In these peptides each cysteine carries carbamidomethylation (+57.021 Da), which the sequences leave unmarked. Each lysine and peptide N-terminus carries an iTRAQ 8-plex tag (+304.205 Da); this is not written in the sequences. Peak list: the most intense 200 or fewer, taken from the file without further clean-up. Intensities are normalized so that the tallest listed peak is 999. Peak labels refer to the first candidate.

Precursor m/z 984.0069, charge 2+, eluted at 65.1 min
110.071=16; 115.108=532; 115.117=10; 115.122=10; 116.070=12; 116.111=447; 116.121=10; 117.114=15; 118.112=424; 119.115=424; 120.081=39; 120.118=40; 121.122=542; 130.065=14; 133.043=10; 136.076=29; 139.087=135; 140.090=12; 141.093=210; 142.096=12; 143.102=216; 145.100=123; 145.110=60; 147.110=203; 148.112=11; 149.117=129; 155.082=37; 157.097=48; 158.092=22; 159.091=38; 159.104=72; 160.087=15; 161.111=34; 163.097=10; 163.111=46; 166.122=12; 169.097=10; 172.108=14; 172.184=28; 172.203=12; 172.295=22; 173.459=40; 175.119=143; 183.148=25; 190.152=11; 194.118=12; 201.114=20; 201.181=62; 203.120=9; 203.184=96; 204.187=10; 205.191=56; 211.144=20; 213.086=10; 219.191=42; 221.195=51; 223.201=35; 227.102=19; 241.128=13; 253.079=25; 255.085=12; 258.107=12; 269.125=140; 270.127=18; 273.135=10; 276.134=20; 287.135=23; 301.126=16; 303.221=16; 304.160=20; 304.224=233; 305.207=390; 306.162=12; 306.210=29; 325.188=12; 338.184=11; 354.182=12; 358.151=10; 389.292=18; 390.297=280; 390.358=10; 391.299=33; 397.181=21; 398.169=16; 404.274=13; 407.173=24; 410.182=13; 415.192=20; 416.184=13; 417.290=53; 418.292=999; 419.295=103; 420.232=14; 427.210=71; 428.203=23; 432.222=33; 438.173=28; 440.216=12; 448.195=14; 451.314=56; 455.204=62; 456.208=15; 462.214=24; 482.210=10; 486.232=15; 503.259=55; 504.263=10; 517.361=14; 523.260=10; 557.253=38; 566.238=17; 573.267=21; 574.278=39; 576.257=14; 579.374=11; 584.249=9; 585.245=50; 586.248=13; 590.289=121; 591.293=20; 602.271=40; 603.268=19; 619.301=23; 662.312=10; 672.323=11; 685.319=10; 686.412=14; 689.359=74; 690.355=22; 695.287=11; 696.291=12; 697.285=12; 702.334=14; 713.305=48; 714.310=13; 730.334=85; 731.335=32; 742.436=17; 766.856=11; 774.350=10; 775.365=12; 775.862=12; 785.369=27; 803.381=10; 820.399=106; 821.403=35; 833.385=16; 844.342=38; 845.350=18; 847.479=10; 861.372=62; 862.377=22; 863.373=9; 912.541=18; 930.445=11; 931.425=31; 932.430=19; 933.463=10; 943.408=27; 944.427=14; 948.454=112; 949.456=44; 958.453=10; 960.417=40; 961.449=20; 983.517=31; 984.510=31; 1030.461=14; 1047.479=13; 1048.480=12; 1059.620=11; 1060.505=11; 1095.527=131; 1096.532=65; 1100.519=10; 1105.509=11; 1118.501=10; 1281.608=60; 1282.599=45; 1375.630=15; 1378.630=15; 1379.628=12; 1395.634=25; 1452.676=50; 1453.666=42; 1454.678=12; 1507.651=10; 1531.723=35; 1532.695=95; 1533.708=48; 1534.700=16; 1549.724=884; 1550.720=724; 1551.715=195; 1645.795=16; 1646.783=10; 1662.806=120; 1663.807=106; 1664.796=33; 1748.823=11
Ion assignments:
115.108 → tag reporter
115.117 → tag reporter
115.122 → tag reporter
116.111 → tag reporter
116.121 → tag reporter
117.114 → tag reporter
118.112 → tag reporter
119.115 → tag reporter
120.118 → tag reporter
121.122 → tag reporter
155.082 → PG internal
158.092 → y1-NH3
159.091 → imm W
175.119 → y1
258.107 → QE internal
269.125 → PGN internal
270.127 → PGN internal M+1
276.134 → FQ internal
287.135 → y2-NH3
304.160 → y2
358.151 → GNW internal
390.297 → a1
391.299 → a1 M+1
407.173 → FQM internal
415.192 → y3-NH3
418.292 → b1
419.295 → b1 M+1
432.222 → y3
455.204 → PGNW internal
456.208 → PGNW internal M+1
462.214 → WFQ internal
486.232 → y4-NH3
503.259 → y4
504.263 → y4 M+1
573.267 → y5-NH3
576.257 → NWFQ internal
590.289 → y5
591.293 → y5 M+1
602.271 → PGNWF internal
672.323 → y6-NH3
686.412 → b4
689.359 → y6
730.334 → PGNWFQ internal
731.335 → PGNWFQ internal M+1
766.856 → y13-NH3++
775.365 → y13++
775.862 → y13++ M+1
803.381 → y7-NH3
820.399 → y7
821.403 → y7 M+1
930.445 → y8-H2O
931.425 → y8-NH3
932.430 → y8-NH3 M+1
948.454 → y8
949.456 → y8 M+1
1095.527 → y9
1096.532 → y9 M+1
1281.608 → y10
1378.630 → y11-NH3
1379.628 → y11-NH3 M+1
1395.634 → y11
1452.676 → y12
1531.723 → y13-H2O
1532.695 → y13-NH3
1533.708 → y13-NH3 M+1
1534.700 → y13-NH3 M+2
1549.724 → y13
1550.720 → y13 M+1
1551.715 → y13 M+2
Suggested sequence: IPGNWFQMVSAQER
Match probability: 99%
Runners-up: none
PTMs: only the fixed ones
Formula: C81[13C]7H135N24[15N]O24S
Calculated monoisotopic mass: 1966.0038 Da
Matched intensity: 63%
Backbone bonds with an ion: 13 of 13
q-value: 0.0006
Order not shown by the fragments: none

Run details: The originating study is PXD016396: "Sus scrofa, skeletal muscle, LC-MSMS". Species of origin: Sus scrofa domesticus. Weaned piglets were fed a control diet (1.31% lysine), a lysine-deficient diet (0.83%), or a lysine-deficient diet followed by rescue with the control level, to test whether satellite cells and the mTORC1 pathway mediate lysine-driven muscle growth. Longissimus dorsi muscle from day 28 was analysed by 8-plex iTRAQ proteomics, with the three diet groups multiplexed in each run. Sample details: run type: fraction series; strain: Duroc x Landrace x Large White crossbred; material: longissimus dorsi skeletal muscle; multiplexed diets: control (1.31% lysine), lysine deficiency (0.83% lysine), lysine rescue, pooled reference; fraction: 14. Protein cleavage by trypsin. Run on Orbitrap Fusion, fragmented with HCD.